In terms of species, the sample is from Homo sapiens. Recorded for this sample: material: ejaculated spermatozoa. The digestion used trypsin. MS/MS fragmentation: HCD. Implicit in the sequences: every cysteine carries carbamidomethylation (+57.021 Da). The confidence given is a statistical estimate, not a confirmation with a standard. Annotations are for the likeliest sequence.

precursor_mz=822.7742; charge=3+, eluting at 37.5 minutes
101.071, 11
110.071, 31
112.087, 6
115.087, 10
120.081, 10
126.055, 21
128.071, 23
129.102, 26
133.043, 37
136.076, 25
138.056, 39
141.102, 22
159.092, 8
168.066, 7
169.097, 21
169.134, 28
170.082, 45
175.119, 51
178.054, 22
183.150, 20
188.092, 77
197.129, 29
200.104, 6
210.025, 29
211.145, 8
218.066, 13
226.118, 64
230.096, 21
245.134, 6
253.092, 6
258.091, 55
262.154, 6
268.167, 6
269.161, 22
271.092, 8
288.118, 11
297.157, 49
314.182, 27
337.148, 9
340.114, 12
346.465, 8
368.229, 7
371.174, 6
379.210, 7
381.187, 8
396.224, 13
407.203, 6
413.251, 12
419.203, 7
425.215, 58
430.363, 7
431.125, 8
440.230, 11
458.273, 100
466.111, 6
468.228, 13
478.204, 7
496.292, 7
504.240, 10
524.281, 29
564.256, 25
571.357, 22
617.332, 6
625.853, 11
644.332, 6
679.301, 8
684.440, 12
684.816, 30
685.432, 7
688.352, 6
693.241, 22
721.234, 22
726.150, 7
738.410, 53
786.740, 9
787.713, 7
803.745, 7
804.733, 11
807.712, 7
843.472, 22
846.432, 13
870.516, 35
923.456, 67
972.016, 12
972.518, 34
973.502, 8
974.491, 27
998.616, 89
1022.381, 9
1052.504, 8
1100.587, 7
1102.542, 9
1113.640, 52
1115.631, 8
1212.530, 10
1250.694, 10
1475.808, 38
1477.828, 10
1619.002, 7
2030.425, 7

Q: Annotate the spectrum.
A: 101.07 = imm. Q | 110.07 = imm. H | 112.09 = imm. R-NH3 | 133.04 = imm. C(cam) | 159.09 = imm. W | 169.13 = a2+ | 175.12 = y1+ | 197.13 = b2+ | 200.10 = internal-AGA | 226.12 = internal-PAG | 262.15 = y2+ | 268.17 = b3+ | 297.16 = internal-AQP | 368.23 = a5+ | 371.17 = internal-CPL | 381.19 = internal-HN(deam)K | 396.22 = b5+ | 413.25 = internal-WLI | 425.22 = internal-PAGAQ | 458.27 = y4+ | 468.23 = internal-PCPL | 478.20 = internal-PQHN(deam) | 524.28 = b6+ | 571.36 = y5+ | 617.33 = y10-NH3++ | 625.85 = y10++ | 684.44 = y6+ | 738.41 = y12++ | 843.47 = y14++ | 870.52 = y7+ | 972.02 = y16++ | 973.50 = b10-H2O+ | 998.62 = y8+ | 1113.64 = y9+ | 1250.69 = y10+ | 1475.81 = y12+

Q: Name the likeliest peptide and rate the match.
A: VPAGAQPCPLPQHN(deam)KWLIPVSR
Conf.: firm, 99%

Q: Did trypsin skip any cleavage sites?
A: 1 skipped, after K15.

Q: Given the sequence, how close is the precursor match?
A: Compared with the calculated m/z (822.7740), the error amounts to +0.2 ppm.